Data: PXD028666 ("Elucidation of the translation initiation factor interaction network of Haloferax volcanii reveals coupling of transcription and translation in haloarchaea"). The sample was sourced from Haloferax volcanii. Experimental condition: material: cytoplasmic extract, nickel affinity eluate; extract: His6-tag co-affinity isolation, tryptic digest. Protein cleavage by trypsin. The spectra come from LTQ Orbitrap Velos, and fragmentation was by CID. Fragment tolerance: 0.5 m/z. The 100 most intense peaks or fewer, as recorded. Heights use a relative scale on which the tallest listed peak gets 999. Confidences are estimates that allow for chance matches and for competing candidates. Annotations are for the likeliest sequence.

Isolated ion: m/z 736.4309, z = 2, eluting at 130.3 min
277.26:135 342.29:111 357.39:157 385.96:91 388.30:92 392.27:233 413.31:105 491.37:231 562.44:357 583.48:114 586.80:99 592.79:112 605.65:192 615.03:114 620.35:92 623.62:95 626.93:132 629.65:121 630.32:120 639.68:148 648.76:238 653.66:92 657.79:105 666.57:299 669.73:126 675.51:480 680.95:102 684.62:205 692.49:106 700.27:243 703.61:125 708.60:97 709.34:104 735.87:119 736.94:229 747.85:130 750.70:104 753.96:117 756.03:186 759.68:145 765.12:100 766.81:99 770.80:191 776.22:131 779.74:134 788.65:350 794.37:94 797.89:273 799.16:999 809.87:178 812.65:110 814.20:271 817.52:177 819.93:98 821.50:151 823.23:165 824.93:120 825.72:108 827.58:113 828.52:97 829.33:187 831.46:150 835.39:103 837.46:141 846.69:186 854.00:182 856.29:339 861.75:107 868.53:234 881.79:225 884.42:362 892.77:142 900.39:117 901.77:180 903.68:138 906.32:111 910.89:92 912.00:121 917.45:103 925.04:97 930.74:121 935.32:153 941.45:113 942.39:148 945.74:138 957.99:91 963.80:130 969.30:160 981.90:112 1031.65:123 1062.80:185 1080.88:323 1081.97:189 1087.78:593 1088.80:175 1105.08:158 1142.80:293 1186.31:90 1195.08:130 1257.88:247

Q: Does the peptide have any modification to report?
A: Modifications to report: none.

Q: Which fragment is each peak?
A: 392.27 -> y3, 491.37 -> y4, 562.44 -> y5, 675.51 -> y6, 788.65 -> y7, 901.77 -> y8, 1087.78 -> y10, 1257.88 -> y12, 629.65 -> y12(2+), 684.62 -> b7, 1080.88 -> b11, 666.57 -> b7-18, 1062.80 -> b11-18, 357.39 -> a4, 1081.97 -> b11 M+1, 1088.80 -> y10 M+1

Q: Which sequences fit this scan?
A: TLGIGELIIAVNKM [99%]

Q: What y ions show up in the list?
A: y3, y4, y5, y6, y7, y8, y10 and y12.

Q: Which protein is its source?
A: Elongation factor 1-alpha (tuf, A0A6C0USX6), residues 134 to 147; it is shared, with other genes numbering 1.

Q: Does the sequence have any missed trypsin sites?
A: Missed sites: 1, after K13.